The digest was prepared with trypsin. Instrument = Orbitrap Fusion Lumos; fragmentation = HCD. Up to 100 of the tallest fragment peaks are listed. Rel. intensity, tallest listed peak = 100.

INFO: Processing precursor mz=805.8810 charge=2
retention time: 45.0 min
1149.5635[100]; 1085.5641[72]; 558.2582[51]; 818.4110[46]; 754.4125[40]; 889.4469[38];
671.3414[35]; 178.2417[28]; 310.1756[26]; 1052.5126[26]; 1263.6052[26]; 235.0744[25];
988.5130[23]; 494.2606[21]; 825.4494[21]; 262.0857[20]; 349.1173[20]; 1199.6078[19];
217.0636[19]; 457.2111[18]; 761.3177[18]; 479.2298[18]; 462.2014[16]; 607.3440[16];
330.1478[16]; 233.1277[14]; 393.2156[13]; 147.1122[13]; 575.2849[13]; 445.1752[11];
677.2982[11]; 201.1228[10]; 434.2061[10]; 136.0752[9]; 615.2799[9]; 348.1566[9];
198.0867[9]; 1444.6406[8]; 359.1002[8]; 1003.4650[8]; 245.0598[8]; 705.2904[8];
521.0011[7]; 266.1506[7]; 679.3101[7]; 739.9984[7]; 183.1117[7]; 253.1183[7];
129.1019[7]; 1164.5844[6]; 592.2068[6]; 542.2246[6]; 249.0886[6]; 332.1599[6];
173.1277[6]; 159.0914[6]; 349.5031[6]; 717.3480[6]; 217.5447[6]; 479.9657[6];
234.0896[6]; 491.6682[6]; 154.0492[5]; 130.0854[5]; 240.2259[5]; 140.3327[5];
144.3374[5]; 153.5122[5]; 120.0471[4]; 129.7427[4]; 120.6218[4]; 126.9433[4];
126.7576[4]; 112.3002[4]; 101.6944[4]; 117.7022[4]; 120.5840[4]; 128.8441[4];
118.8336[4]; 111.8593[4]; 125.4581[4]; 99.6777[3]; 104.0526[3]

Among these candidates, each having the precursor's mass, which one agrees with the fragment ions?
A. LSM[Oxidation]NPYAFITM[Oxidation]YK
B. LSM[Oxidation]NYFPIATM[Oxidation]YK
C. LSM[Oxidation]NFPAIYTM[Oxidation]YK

A, peptide LSM[Oxidation]NPYAFITM[Oxidation]YK. Looking at matched b and y ions, we get 14 for A, 10 for B and 10 for C.

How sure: 0.99
Explained peaks: 104.05: immonium M | 129.10: y1-H2O | 130.09: y1-NH3 | 136.08: immonium Y | 147.11: y1 | 173.13: a2 | 183.11: b2-H2O | 201.12: b2 | 217.06: int SM[Oxidation]-H2O | 234.09: int M[Oxidation]N-CO | 235.07: int SM[Oxidation] | 249.09: int TM[Oxidation] | 262.09: int M[Oxidation]N | 310.18: y2 | 330.15: b3-H2O | 332.16: int PYA | 348.16: b3 | 349.12: int SM[Oxidation]N | 393.22: y3-CH4SO | 434.21: a4 | 445.18: b4-NH3 | 457.21: y3 | 462.20: b4 | 479.23: int PYAF | 494.26: y4-CH4SO | 542.22: b5-NH3 | 558.26: y4 | 575.28: y9++ | 607.34: y5-CH4SO | 671.34: y5 | 705.29: b6-NH3 | 754.41: y6-CH4SO | 818.41: y6 | 825.45: y7-CH4SO | 889.45: y7 | 988.51: y8-CH4SO | 1052.51: y8 | 1085.56: y9-CH4SO | 1149.56: y9 | 1199.61: y10-CH4SO | 1263.61: y10